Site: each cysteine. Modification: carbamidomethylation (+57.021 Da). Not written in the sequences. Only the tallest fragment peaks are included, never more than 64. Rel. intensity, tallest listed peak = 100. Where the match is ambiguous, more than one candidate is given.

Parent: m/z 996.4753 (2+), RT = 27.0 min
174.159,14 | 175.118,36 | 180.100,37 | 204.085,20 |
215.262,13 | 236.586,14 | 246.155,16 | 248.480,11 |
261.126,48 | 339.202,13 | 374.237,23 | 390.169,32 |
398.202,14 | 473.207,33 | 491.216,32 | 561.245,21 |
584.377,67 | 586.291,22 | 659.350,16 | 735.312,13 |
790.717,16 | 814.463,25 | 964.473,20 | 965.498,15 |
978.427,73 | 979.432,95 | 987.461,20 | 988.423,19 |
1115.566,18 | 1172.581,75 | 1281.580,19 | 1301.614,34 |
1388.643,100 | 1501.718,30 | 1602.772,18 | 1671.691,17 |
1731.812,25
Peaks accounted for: y3 at 374.237, y5 at 584.377, y7 at 814.463, y10 at 1115.566, y11 at 1172.581, y12 at 1301.614, y13 at 1388.643, y14 at 1501.718, y15 at 1602.772, y16 at 1731.812, b2 at 261.126, b3 at 390.169, b4 at 491.216, b4-H2O at 473.207, b5-H2O at 586.291, prec-CH4SO^2+ at 964.473, prec-H2O^2+ at 987.461, internal PLQ at 339.202
Ranked matches:
- LM(+15.99)ETLSEGGEDETPLQVK (firm, 99%)
Elemental formula: C83H138N20O34S | Monoisotopic mass: 1990.9405 Da | Cleavages seen: 10 of 17 | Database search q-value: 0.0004 | Observed mass: 1990.936 Da

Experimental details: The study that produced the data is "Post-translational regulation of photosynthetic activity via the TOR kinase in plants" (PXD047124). Source organism: Nicotiana benthamiana. The study asks how TOR kinase regulates the chloroplast ppGpp synthase RSH3. Proteomic runs in Nicotiana benthamiana leaves test proximity labelling of proteins by TurboID-LST8 against a TurboID-YFP control (with or without co-expressed RSH3-GFP, 30 min or 2 h biotin). They also map phosphosites on immunoprecipitated RSH3 N-terminal region-GFP after TOR inhibition with AZD-8055 or a mock control. The proteins underwent trypsin digestion. Spectra were acquired by HCD fragmentation; the instrument was Q Exactive.